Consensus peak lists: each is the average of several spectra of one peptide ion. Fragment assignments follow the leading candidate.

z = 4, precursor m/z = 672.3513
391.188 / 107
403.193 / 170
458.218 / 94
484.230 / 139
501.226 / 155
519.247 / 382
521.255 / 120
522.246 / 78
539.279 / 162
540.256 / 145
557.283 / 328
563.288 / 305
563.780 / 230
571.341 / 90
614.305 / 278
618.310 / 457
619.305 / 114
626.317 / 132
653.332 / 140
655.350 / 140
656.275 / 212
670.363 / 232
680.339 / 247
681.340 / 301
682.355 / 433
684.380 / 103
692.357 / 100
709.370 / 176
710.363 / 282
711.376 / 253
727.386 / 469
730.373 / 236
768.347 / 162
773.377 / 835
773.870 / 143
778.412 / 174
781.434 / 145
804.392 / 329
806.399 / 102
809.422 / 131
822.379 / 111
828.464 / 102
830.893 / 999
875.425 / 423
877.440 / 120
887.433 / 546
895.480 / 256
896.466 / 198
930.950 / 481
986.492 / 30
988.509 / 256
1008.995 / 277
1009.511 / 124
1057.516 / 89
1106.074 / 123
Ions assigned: 391.188 = y(3), 458.218 = b(4), 501.226 = y(4)-18, 519.247 = y(4), 539.279 = b(5)-18, 540.256 = b(5)-17, 557.283 = b(5), 563.288 = y(9)^2, 563.780 = y(9)^2 iso1, 618.310 = y(5), 619.305 = y(5) iso1, 653.332 = b(6)-17, 670.363 = b(6), 680.339 = y(11)^2, 709.370 = b(7)-18, 710.363 = b(7)-17, 711.376 = b(7)-17 iso1, 727.386 = b(7), 773.377 = y(13)^2, 773.870 = y(13)^2 iso1, 804.392 = y(6), 809.422 = b(8)-17, 822.379 = y(14)-17^2, 830.893 = y(14)^2, 875.425 = y(7), 887.433 = y(15)^2, 895.480 = b(9)-18, 896.466 = b(9)-17, 930.950 = y(16)^2, 988.509 = y(8), 1008.995 = y(18)^2, 1009.511 = y(18)^2 iso1, 1106.074 = y(20)-18^2
Ranking:
#1 LNTEVLGVSIDSVFSHLAWVQTDR	near certain
Molecular formula: C120H188N32O38; Calculated monoisotopic mass: 2685.3762 Da; Matched intensity: 73%; Backbone bonds with an ion: 16 of 23; Order not fixed by the main ion series: L1-E4, S12-V13, F14-S15, T22-R24

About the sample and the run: Source species: Zea mays. Method used for fragmentation: CID.